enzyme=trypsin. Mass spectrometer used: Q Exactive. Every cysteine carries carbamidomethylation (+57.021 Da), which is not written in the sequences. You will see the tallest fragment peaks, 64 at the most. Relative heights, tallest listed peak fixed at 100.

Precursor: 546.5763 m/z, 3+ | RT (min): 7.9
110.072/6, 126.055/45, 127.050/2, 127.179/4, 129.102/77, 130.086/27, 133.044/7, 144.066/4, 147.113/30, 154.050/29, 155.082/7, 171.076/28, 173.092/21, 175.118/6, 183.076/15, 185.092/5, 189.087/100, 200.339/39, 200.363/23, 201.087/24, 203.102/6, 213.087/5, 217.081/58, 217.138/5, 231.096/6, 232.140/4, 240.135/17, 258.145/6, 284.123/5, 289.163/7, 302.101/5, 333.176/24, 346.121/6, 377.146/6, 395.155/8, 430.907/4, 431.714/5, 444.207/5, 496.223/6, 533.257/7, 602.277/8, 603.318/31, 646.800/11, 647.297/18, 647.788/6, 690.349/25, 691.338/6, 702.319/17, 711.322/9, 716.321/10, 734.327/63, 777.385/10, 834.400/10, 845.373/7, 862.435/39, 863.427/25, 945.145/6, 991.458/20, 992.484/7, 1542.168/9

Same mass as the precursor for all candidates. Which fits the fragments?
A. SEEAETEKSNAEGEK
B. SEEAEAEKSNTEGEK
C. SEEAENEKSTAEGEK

A, SEEAETEKSNAEGEK. b and y ions matched to peaks: 13 for A, 6 for B and 7 for C.

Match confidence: near certain, 99%
Assignments:
- y1, 147.113
- y3, 333.176
- y5, 533.257
- y6, 647.297
- y7, 734.327
- y8, 862.435
- y8 2+, 431.714
- y9, 991.458
- y12 2+, 646.800
- y13 2+, 711.322
- b2, 217.081
- b3, 346.121
- b9 2+, 496.223
- y1-H2O, 129.102
- y1-NH3, 130.086
- y2-H2O, 258.145
- y4-H2O, 444.207
- y7-H2O, 716.321
- y11-H2O 2+, 602.277
- y13-H2O 2+, 702.319
- a2, 189.087
- int EA-CO, 173.092
- int EA-H2O, 183.076
- int EA, 201.087
- int ET-CO, 203.102
- int ET-H2O, 213.087
- int ET, 231.096